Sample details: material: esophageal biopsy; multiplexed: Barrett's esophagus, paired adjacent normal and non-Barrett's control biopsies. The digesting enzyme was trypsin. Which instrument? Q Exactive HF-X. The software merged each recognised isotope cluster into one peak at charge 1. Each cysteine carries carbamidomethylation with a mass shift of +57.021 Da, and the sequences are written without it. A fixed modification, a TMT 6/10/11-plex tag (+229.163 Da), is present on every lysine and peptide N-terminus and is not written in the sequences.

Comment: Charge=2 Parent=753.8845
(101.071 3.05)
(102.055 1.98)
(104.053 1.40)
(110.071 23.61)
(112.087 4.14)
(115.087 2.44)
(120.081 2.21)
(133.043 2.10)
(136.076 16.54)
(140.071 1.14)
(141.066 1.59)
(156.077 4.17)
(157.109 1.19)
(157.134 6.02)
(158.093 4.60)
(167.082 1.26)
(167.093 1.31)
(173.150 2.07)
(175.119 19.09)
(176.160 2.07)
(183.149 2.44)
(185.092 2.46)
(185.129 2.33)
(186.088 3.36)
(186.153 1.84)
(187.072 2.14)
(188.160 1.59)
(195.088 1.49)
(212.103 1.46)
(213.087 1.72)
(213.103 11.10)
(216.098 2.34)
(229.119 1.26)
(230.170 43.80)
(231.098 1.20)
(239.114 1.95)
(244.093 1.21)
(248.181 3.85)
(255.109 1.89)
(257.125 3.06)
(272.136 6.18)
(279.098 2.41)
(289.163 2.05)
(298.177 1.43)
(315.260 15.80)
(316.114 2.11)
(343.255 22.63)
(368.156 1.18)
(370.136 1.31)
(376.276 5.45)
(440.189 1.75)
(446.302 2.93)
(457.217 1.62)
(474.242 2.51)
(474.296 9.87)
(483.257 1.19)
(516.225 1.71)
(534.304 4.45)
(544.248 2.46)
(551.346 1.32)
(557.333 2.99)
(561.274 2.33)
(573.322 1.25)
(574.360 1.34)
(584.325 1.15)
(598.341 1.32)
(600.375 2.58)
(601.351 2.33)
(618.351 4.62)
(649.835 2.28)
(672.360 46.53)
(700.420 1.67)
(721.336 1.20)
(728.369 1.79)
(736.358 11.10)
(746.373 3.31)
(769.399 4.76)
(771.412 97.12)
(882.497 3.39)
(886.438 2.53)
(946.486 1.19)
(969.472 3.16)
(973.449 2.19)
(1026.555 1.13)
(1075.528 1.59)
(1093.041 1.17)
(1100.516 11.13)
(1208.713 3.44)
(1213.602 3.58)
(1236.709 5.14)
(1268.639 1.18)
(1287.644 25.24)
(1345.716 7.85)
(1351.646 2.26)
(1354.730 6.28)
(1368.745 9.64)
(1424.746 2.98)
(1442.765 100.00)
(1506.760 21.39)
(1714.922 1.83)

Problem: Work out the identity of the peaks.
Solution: immonium Q at 101.071, immonium M at 104.053, immonium R-NH3 at 112.087, y1-H2O at 157.109, y1-NH3 at 158.093, y1 at 175.119, intact tag at 230.170, y2-NH3 at 272.136, y2 at 289.163, internal-PLS at 298.177, a1 at 315.260, b1 at 343.255, a2 at 446.302, y4-NH3 at 457.217, y4 at 474.242, b2 at 474.296, internal-PLSGQ at 483.257, y5-NH3 at 544.248, b3-CH4SO at 557.333, y5 at 561.274, b4-CH4SO at 672.360, b4 at 736.358, y7 at 771.412, b6-CH4SO at 882.497, y8 at 886.438, y9-CH4SO at 969.472, b8-CH4SO at 1026.555, y10-CH4SO at 1100.516, prec at 1506.760

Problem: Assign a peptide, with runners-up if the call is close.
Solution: LMM(+15.99)DPLSGQNR
Confidence: 98%
Other candidates: nothing close

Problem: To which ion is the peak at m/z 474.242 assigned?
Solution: Assignment for m/z 474.242: y4, i.e. the last 4 residues (GQNR), charge 1+.